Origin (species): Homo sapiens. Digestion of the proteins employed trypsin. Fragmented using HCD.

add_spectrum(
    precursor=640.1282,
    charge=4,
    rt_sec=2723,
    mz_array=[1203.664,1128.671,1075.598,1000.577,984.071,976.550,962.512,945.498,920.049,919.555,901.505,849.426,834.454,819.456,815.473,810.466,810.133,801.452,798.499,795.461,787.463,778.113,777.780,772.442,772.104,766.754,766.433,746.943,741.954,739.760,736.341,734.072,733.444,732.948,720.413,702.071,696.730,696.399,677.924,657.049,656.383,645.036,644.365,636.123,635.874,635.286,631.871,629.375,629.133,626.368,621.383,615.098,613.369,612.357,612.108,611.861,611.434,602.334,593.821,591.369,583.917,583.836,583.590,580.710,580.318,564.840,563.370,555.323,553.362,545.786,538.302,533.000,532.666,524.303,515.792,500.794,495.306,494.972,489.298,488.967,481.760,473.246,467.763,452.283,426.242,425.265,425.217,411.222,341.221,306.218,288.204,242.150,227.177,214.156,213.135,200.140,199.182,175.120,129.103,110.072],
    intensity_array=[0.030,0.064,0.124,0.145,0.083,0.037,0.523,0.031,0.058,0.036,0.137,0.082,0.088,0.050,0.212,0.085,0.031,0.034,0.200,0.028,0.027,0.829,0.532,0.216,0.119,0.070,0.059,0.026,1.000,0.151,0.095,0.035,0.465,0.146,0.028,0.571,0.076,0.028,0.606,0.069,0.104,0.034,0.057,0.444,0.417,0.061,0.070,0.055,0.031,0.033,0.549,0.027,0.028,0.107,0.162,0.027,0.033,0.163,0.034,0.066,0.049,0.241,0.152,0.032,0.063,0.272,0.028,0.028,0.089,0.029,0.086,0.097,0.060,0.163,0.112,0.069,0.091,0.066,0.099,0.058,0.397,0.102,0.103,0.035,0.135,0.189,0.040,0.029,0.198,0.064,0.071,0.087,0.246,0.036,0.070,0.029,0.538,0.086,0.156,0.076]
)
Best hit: LLNLHENQIQIIKVNSFKHLR
Estimated confidence: 0.99
Other candidates: n/a
PTMs: none | Calculated monoisotopic mass: 2556.4653 Da | Source protein: Leucine-rich repeat-containing protein 4C (LRRC4C, Q9HCJ2) | Residues: 80-100 | Organism: Homo sapiens | Neutral mass: 2556.484 Da | Order not fixed by the main ion series: S16-F17
Explained peaks: 175.120: y1, 288.204: y2, 425.265: y3, 213.135: y3++, 553.362: y4, 787.463: y6, 901.505: y7, 1000.577: y8, 500.794: y8++, 1128.671: y9, 564.840: y9++, 621.383: y10++, 677.924: y11++, 452.283: y11+++, 741.954: y12++, 494.972: y12+++, 798.499: y13++, 532.666: y13+++, 919.555: y15++, 613.369: y15+++, 984.071: y16++, 656.383: y16+++, 702.071: y17+++, 739.760: y18+++, 777.780: y19+++, 583.590: y19++++, 815.473: y20+++, 611.861: y20++++, 227.177: b2, 341.221: b3, 591.369: b5, 720.413: b6, 834.454: b7, 962.512: b8, 481.760: b8++, 1075.598: b9, 538.302: b9++, 1203.664: b10, 602.334: b10++, 732.948: y12-H2O++, 733.444: y12-NH3++, 473.246: b8-NH3++, 593.821: b10-NH3++, 199.182: a2, 563.370: a5, 635.874: p-NH3++++, 214.156: int QI-CO, 242.150: int QI, 110.072: imm. H, 495.306: y12+++ isotope, 533.000: y13+++ isotope, 583.836: y19++++ isotope, 636.123: p-NH3++++ isotope, 778.113: y19+++ isotope, 920.049: y15++ isotope